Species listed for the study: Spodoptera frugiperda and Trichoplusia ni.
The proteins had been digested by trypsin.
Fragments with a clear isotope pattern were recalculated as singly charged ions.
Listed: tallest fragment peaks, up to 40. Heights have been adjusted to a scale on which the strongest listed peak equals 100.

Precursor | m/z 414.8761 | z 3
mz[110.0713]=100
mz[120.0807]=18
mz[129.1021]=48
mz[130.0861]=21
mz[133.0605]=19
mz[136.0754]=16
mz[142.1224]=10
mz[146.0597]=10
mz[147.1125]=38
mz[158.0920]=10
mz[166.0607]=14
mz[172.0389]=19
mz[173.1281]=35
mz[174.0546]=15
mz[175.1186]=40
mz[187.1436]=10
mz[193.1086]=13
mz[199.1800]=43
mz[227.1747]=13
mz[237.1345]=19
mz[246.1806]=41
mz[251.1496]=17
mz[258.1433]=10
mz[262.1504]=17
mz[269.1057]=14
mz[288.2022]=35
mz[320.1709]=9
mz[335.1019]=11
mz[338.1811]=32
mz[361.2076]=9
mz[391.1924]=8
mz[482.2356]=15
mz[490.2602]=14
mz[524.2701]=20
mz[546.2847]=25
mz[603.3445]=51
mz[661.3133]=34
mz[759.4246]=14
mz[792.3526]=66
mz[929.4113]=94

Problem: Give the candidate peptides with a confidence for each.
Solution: LTVHMDEELR
ID confidence: 99%

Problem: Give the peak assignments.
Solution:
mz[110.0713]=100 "immonium H"
mz[120.0807]=18 "unassigned"
mz[129.1021]=48 "unassigned"
mz[130.0861]=21 "unassigned"
mz[133.0605]=19 "unassigned"
mz[136.0754]=16 "unassigned"
mz[142.1224]=10 "unassigned"
mz[146.0597]=10 "unassigned"
mz[147.1125]=38 "unassigned"
mz[158.0920]=10 "y1-NH3"
mz[166.0607]=14 "unassigned"
mz[172.0389]=19 "unassigned"
mz[173.1281]=35 "unassigned"
mz[174.0546]=15 "unassigned"
mz[175.1186]=40 "y1"
mz[187.1436]=10 "a2"
mz[193.1086]=13 "unassigned"
mz[199.1800]=43 "unassigned"
mz[227.1747]=13 "unassigned"
mz[237.1345]=19 "unassigned"
mz[246.1806]=41 "unassigned"
mz[251.1496]=17 "unassigned"
mz[258.1433]=10 "unassigned"
mz[262.1504]=17 "unassigned"
mz[269.1057]=14 "unassigned"
mz[288.2022]=35 "y2"
mz[320.1709]=9 "internal TVH-H2O"
mz[335.1019]=11 "unassigned"
mz[338.1811]=32 "internal TVH"
mz[361.2076]=9 "unassigned"
mz[391.1924]=8 "unassigned"
mz[482.2356]=15 "unassigned"
mz[490.2602]=14 "unassigned"
mz[524.2701]=20 "unassigned"
mz[546.2847]=25 "y4"
mz[603.3445]=51 "unassigned"
mz[661.3133]=34 "y5"
mz[759.4246]=14 "unassigned"
mz[792.3526]=66 "y6"
mz[929.4113]=94 "y7"

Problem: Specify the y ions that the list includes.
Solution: y1, y2, y4, y5, y6 and y7.

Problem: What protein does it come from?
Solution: Protein furry isoform X1 (LOC118261721, A0A9R0EGU3, Spodoptera frugiperda), residues 722 to 731 (shared; other genes: 2).

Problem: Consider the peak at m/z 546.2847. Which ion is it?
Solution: The ion observed at m/z 546.2847 is y4. It represents the last 4 residues (EELR), charge 1+.

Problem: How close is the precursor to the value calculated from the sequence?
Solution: The computed m/z is 414.8764; the error is therefore -0.8 ppm.